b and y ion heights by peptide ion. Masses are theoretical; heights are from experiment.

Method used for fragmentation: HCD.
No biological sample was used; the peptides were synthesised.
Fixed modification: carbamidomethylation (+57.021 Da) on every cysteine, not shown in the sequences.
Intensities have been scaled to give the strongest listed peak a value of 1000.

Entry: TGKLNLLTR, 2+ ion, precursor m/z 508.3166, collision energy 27
159.076;32 b2
175.119;61 y1
276.167;86 y2
287.171;205 b3
389.251;154 y3
400.255;288 b4
429.282;763 y7^2
457.793;309 y8^2
502.335;162 y4
514.298;79 b5
616.378;662 y5
627.382;63 b6
729.462;1000 y6
740.466;45 b7
841.514;19 b8
857.557;81 y7

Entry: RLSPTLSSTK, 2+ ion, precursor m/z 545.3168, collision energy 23
147.113;482 y1
248.160;355 y2
335.193;199 y3
422.225;231 y4
668.409;411 b6
755.441;384 b7
842.473;511 b8
933.525;158 y9
943.521;1000 b9

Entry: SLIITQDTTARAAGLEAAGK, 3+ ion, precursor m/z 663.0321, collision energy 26
147.113;16 y1
201.123;292 b2
204.134;25 y2
275.171;17 y3
314.207;272 b3
346.208;10 y4
427.292;43 b4
475.251;8 y5
507.788;6 y11^2
528.339;8 b5
558.312;18 y12^2
600.833;6 b11^2
608.836;50 y13^2
645.357;21 y7
666.349;83 y14^2
700.381;20 b14^2
716.394;9 y8
730.379;198 y15^2
780.902;1000 y16^2
837.444;887 y17^2
893.987;407 y18^2

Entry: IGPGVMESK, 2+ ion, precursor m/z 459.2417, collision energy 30
147.113;103 y1
171.113;104 b2
234.145;163 y2
325.187;29 b4
363.187;58 y3
374.189;1000 y7^2
402.700;97 y8^2
424.255;27 b5
494.228;165 y4
593.296;78 y5
650.318;362 y6
747.371;220 y7
804.392;490 y8

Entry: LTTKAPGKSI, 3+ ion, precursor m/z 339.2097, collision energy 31
132.102;162 y1
215.139;87 b2
219.134;317 y2
251.155;141 y5^2
347.229;156 y3
350.721;83 y7^2
401.245;35 y8^2
404.250;161 y4
451.769;47 y9^2
501.303;1000 y5
515.319;34 b5
572.340;551 y6
700.435;182 y7
801.483;34 y8

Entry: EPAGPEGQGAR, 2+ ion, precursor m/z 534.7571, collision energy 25
227.103;363 b2
303.178;382 y3
357.680;1000 y7^2
386.191;958 y8^2
421.709;569 y9^2
431.236;395 y4
488.258;766 y5
714.353;928 y7
842.411;518 y9

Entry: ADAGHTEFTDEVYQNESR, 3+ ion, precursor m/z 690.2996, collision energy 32
175.119;111 y1
187.071;51 b2
258.108;17 b3
262.151;167 y2
317.151;28 y5^2
391.194;78 y3
398.683;91 y6^2
415.177;19 b8^2
452.189;84 b5
465.701;23 b9^2
505.237;403 y4
523.215;109 b10^2
553.237;68 b6
587.736;52 b11^2
633.295;470 y5
637.270;13 b12^2
682.279;139 b7
796.358;1000 y6
829.348;145 b8
895.427;172 y7
930.395;67 b9
1024.469;70 y8
1045.422;202 b10
1139.496;37 y9
1174.465;325 b11
1273.533;81 b12

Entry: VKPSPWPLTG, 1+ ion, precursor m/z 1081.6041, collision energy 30
387.224;918 y4
412.255;60 b4
573.303;143 y5
670.356;689 y6
695.388;274 b6
757.388;91 y7
854.441;1000 y8
905.524;69 b8
982.536;170 y9

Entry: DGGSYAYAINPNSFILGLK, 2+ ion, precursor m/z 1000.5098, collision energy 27
147.113;53 y1
173.056;17 b2
230.077;49 b3
260.197;37 y2
317.109;118 b4
317.218;184 y3
430.302;173 y4
480.173;87 b5
543.386;90 y5
551.210;386 b6
690.455;33 y6
714.273;173 b7
725.409;17 y13^2
777.487;59 y7
785.310;370 b8
842.459;33 y15^2
891.530;43 y8
898.394;152 b9
914.486;21 y17^2
988.583;957 y9
1012.437;47 b10
1102.625;1000 y10
1215.710;472 y11
1286.747;553 y12
1449.810;354 y13
1520.847;160 y14
1683.911;20 y15

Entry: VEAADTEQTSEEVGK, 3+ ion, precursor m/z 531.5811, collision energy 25
204.134;426 y2
229.118;866 b2
303.203;119 y3
324.664;158 y6^2
371.193;146 b4
432.245;137 y4
439.217;156 y8^2
561.288;325 y5
648.320;723 y6
749.368;1000 y7
877.426;173 y8

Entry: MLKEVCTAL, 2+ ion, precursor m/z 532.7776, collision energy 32
132.102;1000 y1
203.139;658 y2
245.132;321 b2
301.173;32 b5^2
304.187;85 y3
373.227;109 b3
381.188;229 b6^2
431.712;88 b7^2
464.217;140 y4
502.269;351 b4
563.286;36 y5
601.338;541 b5
761.368;273 b6
820.423;466 y7
862.416;321 b7

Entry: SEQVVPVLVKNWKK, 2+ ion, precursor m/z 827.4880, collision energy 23
147.113;39 y1
345.140;220 b3
444.209;520 b4
543.277;394 b5
556.353;64 y9^2
605.887;39 y10^2
703.425;41 y5
719.451;103 y12^2
754.435;47 b13^2
1111.699;1000 y9
1210.767;205 y10